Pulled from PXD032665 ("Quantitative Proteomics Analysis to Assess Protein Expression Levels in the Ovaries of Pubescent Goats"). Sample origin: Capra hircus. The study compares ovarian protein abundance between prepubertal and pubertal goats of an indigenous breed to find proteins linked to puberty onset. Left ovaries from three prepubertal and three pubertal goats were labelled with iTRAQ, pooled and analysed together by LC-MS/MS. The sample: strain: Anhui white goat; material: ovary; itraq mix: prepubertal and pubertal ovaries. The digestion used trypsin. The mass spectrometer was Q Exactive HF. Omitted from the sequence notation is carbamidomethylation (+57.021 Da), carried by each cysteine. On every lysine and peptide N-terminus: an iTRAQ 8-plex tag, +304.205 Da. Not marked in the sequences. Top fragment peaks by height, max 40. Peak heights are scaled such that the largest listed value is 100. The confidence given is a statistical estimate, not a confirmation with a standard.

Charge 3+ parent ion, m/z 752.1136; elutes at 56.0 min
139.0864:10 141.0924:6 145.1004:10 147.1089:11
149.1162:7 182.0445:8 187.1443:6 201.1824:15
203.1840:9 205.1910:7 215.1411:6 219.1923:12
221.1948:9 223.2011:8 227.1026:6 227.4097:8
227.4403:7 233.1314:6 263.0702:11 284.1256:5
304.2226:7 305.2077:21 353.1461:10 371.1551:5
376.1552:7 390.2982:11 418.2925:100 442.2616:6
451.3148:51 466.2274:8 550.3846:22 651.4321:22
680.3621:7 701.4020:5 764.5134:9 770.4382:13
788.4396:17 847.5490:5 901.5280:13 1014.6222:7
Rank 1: IPEGSILTLDM[Oxidation]LTVK
Estimated confidence: very high, 99%
Monoisotopic mass: 2253.3115 Da; Intensity explained: 58%; Bond coverage: 9 of 14; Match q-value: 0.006; Neutral mass: 2253.319 Da; Order taken from the database: P2-G4, T8-M11
Assigned peaks:
mz,ion
227.1026,internal PE
263.0702,internal DM[Oxidation]
371.1551,internal PEGS
390.2982,a1
418.2925,b1
451.3148,y1
550.3846,y2
651.4321,y3
701.4020,b4
764.5134,y4
770.4382,b5-H2O
788.4396,b5
847.5490,y5-CH4SO
901.5280,b6
1014.6222,b7